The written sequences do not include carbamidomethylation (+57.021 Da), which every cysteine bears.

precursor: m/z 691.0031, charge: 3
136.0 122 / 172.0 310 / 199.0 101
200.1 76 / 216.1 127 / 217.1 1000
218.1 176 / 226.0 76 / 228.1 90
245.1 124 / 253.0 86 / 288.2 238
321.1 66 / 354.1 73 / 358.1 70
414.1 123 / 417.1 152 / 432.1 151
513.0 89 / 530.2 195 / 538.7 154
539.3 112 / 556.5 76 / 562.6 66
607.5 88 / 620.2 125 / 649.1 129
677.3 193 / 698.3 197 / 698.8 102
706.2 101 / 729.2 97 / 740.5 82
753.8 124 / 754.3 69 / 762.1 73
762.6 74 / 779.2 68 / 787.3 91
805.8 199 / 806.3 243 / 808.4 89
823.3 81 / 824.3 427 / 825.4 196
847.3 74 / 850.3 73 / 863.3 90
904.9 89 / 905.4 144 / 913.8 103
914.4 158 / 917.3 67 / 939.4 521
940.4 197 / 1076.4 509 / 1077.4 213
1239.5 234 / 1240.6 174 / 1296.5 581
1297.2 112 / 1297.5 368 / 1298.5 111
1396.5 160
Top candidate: MLTDSQVGYHDFFLELR 0.99
Modified residues: none | Precursor error: -0.3 ppm | Matched intensity: 58% | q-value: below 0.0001 | Protein: Protein nucleotidyltransferase YdiU (ydiU, Q115Q9) | Protein's organism: Trichodesmium erythraeum | Precursor neutral mass: 2069.987 Da | Residues the ladder does not order: M1-L2, S5-Q6, L16-R17
Fragment matches:
136.0 122 imm Y / 172.0 310 n/a / 199.0 101 n/a
200.1 76 n/a / 216.1 127 n/a / 217.1 1000 a2
218.1 176 n/a / 226.0 76 n/a / 228.1 90 n/a
245.1 124 b2 / 253.0 86 n/a / 288.2 238 y2
321.1 66 n/a / 354.1 73 n/a / 358.1 70 n/a
414.1 123 y9 3+ / 417.1 152 y3 / 432.1 151 n/a
513.0 89 n/a / 530.2 195 y4 / 538.7 154 y8 2+
539.3 112 n/a / 556.5 76 n/a / 562.6 66 n/a
607.5 88 n/a / 620.2 125 y9 2+ / 649.1 129 y10 2+
677.3 193 y5 / 698.3 197 n/a / 698.8 102 y11 2+
706.2 101 n/a / 729.2 97 n/a / 740.5 82 n/a
753.8 124 n/a / 754.3 69 n/a / 762.1 73 n/a
762.6 74 n/a / 779.2 68 n/a / 787.3 91 n/a
805.8 199 y13 2+ / 806.3 243 n/a / 808.4 89 n/a
823.3 81 n/a / 824.3 427 y6 / 825.4 196 y6 isotope
847.3 74 n/a / 850.3 73 n/a / 863.3 90 y14 2+
904.9 89 y15-H2O 2+ / 905.4 144 n/a / 913.8 103 n/a
914.4 158 y15 2+ / 917.3 67 n/a / 939.4 521 y7
940.4 197 y7 isotope / 1076.4 509 y8 / 1077.4 213 y8 isotope
1239.5 234 y9 / 1240.6 174 y9 isotope / 1296.5 581 y10
1297.2 112 n/a / 1297.5 368 n/a / 1298.5 111 n/a
1396.5 160 n/a

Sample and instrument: Taxonomy: Trichodesmium erythraeum IMS101. The sample: strain: IMS101. The proteins had been digested by trypsin. Measurements were performed with Orbitrap Fusion as the instrument. Low-resolution MS/MS; allow 0.5 m/z on fragment masses.